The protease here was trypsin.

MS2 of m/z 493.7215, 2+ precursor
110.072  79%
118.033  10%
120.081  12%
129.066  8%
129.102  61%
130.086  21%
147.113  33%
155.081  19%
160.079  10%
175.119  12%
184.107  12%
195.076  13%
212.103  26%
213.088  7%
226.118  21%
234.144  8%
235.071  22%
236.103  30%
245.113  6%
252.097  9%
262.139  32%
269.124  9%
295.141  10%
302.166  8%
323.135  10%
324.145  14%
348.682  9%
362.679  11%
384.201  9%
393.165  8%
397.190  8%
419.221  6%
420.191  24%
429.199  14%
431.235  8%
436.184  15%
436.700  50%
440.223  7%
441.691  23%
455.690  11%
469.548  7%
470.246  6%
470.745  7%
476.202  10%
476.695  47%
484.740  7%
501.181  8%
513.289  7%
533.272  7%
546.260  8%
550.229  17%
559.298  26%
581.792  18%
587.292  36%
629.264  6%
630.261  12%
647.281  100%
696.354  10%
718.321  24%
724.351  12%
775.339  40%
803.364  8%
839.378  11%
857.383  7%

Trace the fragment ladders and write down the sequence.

Neutral mass 985.428 Da (precursor m/z 493.7215, 2+).

y ladder, read from the C-terminal end, beginning with water plus a proton (19.018):
y1 147.113: +128.095 = K
y2 262.139: +115.026 = D
y(n) 436.184: +174.045 = maybe S + S
y(n) 550.229: +114.045 = N
y(n) 647.281: +97.052 = P
y(n) 718.321: +71.040 = A
y(n) 775.339: +57.018 = G
From: last y ion; to: whole peptide (MH+); difference: 211.10 = possibly N + P

b ladder (N-terminus first), start = proton (1.007):
b2 212.103: +211.096 = possibly N + P
b3 269.124: +57.021 = G

Putting the steps together: <gap 211.096>GAPN<gap 174.045>DK. This is not a full sequence.

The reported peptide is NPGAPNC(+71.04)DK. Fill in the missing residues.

- NP: calculated 211.096, observed 211.096
- C(+71.04): calculated 174.046, observed 174.045
Whole peptide: calculated 985.429 Da, measured 985.428.

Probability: 90%
Explained peaks: 647.281 is y5, 129.102 is y1-H2O, 436.700 is y8^2, 775.339 is y7, 147.113 is y1, 262.139 is y2, 212.103 is b2, 420.191 is b5-NH3, 718.321 is y6, 130.086 is y1-NH3, 226.118 is PGA internal, 155.081 is PG internal, 550.229 is y4, 436.184 is y3, 324.145 is y5^2, 195.076 is b2-NH3, 184.107 is a2, 630.261 is y5-NH3, 323.135 is b4-NH3, 252.097 is b3-NH3, 269.124 is b3, 129.066 is GA internal, 629.264 is y5-H2O, 245.113 is y2-NH3